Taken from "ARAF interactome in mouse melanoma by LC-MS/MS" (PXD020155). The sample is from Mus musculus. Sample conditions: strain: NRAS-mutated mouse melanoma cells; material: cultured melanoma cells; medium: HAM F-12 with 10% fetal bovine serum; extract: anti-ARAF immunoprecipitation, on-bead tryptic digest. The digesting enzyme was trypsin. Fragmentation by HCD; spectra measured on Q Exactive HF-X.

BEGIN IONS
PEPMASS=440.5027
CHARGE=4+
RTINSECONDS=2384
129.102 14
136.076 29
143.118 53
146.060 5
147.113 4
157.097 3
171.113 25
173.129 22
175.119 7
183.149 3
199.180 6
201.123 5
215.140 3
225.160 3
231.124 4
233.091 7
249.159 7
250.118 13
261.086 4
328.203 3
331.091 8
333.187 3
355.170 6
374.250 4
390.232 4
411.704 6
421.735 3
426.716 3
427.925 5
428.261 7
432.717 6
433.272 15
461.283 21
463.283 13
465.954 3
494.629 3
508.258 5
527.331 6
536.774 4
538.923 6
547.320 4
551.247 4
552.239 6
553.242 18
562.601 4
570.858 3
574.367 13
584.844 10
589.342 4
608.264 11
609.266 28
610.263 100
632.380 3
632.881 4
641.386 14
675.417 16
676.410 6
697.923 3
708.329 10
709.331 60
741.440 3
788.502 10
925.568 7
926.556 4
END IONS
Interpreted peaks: y1-H2O (129.102), imm Y (136.076), y1 (147.113), a2 (250.118), b2-NH3 (261.086), y3 (374.250), y10+++ (390.232), y11+++ (427.925), internal-LSAR (428.261), y4 (461.283), y8++ (463.283), y13+++ (494.629), y9++ (527.331), y5 (574.367), y10++ (584.844), y11-H2O++ (632.380), y11-NH3++ (632.881), y11++ (641.386), y6 (675.417), y12++ (697.923), y13++ (741.440), y7 (788.502), y8 (925.568)
Possible sequences:
#1 NYSLIDKHLTLSARK	99%
Formula: C78H131N23O23
Monoisotopic mass: 1757.9788 Da
Mass error: +1.6 ppm
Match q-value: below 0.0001
Observed mass: 1757.982 Da
Order not shown by the fragments: N1-Y2, A13-R14